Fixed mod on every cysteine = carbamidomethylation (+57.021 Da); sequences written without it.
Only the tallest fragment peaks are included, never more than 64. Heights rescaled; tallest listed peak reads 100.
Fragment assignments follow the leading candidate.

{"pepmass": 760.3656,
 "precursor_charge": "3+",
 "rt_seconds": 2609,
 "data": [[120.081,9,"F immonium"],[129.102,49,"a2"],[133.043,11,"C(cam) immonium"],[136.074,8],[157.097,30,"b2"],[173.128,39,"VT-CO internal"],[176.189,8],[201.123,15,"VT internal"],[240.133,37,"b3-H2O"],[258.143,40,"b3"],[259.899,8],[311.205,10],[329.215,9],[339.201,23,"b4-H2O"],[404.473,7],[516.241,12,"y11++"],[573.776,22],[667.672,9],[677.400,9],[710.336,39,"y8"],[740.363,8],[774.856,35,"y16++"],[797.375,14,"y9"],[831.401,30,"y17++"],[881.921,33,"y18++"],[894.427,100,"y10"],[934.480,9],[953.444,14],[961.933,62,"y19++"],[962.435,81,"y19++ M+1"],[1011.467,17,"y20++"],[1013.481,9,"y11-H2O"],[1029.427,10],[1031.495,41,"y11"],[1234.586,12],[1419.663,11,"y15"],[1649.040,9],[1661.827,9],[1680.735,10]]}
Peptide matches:
1) GVTVCTLEGSMIHPSGSFTGGGK: 99%
Modifications: only the fixed ones; Formula: C96H155N27O33S2; Precursor error: +1.2 ppm; Intensity explained: 81%; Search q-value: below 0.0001; From protein: Structural maintenance of chromosomes protein 4 (smc-4, Q20060); Location: 742-764; Taxon: Caenorhabditis elegans; Stretches of unproven order: G1-V2, G9-I12, G16-K23

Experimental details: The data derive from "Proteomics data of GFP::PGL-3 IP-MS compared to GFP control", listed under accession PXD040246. The sample comes from Caenorhabditis elegans. Digestion protease: trypsin. The instrument was Orbitrap Exploris 480, and the fragmentation method was HCD.